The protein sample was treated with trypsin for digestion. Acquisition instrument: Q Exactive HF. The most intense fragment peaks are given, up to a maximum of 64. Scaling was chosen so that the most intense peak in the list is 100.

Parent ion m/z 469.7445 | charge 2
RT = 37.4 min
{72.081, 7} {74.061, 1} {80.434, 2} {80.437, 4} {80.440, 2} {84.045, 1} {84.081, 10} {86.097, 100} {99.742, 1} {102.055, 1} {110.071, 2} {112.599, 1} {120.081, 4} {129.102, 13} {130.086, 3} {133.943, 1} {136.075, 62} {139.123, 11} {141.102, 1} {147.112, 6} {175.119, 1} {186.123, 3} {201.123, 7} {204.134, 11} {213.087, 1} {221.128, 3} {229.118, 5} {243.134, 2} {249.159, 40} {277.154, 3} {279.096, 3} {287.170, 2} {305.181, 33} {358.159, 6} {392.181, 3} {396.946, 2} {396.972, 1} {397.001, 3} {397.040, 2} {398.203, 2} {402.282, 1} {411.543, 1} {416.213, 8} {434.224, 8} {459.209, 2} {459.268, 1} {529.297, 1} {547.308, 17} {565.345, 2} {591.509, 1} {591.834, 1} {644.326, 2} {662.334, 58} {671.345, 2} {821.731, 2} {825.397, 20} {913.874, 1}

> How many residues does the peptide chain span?
Number of residues: 8.

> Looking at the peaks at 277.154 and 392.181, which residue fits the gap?
It works out to 115.027, which fits aspartate (D) (residue mass 115.027).

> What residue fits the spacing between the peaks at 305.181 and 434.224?
A gap of 129.043 fits glutamate (E), residue mass 129.043.

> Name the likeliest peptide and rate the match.
LYDLETGK - 0.99

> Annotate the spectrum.
  86.10 immonium L/I
  136.08 immonium Y
  662.33 y6
  249.16 a2
  305.18 y3
  825.40 y7
  547.31 y5
  129.10 y1-H2O
  204.13 y2
  84.08 immonium K-NH3
  434.22 y4
  416.21 y4-H2O
  201.12 internal DL-CO
  147.11 y1
  358.16 internal DLE
  229.12 internal DL
  392.18 b3
  186.12 y2-H2O
  279.10 internal YD
  130.09 y1-NH3
  277.15 b2
  459.21 internal DLET
  644.33 y6-H2O
  287.17 y3-H2O
  243.13 internal LE
  84.05 immonium E-H2O
  529.30 y5-H2O
  74.06 immonium T
  102.06 immonium E

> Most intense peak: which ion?
mz=86.097; ion=immonium L/I; description=the immonium ion of leucine or isoleucine